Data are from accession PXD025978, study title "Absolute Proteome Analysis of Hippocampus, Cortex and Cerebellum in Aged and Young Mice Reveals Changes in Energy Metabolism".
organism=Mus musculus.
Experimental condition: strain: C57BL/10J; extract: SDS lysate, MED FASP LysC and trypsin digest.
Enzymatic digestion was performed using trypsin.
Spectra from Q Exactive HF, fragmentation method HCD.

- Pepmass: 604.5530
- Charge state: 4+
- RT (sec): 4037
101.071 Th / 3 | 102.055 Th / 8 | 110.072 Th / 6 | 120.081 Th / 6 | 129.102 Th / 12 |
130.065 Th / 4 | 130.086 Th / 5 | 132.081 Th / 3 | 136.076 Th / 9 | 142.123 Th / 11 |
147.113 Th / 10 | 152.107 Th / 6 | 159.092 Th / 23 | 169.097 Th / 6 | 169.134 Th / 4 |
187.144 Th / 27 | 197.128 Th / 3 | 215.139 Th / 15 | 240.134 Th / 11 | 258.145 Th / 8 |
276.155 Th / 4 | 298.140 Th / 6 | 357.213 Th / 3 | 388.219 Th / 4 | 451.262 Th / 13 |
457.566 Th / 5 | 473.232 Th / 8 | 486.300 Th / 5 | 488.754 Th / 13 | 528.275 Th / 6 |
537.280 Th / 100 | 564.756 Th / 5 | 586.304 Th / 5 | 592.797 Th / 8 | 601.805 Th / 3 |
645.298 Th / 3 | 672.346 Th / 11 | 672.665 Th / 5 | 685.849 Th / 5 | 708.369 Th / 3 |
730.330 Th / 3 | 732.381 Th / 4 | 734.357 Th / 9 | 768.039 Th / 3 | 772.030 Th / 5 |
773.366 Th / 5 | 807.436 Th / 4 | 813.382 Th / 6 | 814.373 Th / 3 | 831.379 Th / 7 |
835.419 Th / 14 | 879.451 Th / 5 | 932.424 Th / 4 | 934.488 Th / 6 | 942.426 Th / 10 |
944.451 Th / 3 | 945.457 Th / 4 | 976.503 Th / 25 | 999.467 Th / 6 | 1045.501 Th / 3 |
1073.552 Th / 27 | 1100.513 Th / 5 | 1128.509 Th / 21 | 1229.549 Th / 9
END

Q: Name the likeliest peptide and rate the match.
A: LTWSQRGDTPAEPPFEGRGWK, probability 0.99

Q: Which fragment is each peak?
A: 537.280 -> y9 2+ | 187.144 -> a2 | 1073.552 -> y9 | 976.503 -> y8 | 159.092 -> imm(W) | 215.139 -> b2 | 488.754 -> y8 2+ | 129.102 -> y1-H2O | 147.113 -> y1 | 734.357 -> y19 3+ | 102.055 -> imm(E) | 592.797 -> y10-H2O 2+ | 120.081 -> imm(F) | 813.382 -> y15-H2O 2+ | 169.097 -> internal-PA | 298.140 -> internal-PAE | 528.275 -> y9-H2O 2+ | 130.086 -> y1-NH3 | 457.566 -> y12 3+ | 879.451 -> y7 | 586.304 -> y5-NH3 | 685.849 -> y12 2+ | 732.381 -> y6 | 945.457 -> b8 M+1 | 1045.501 -> b9 | 944.451 -> b8 | 601.805 -> y10 2+ | 101.071 -> imm(Q) | 197.128 -> b2-H2O | 768.039 -> y20 3+

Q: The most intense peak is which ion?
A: What appears at m/z 537.280 is y9 2+, namely the last 9 residues (PPFEGRGWK), charge 2+.

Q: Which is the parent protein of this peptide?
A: Basal cell adhesion molecule (Bcam, Q9R069), residues 477 to 497.

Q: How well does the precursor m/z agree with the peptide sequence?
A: Calc. m/z 604.5515, error +2.5 ppm.

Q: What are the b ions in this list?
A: b2, b8 and b9.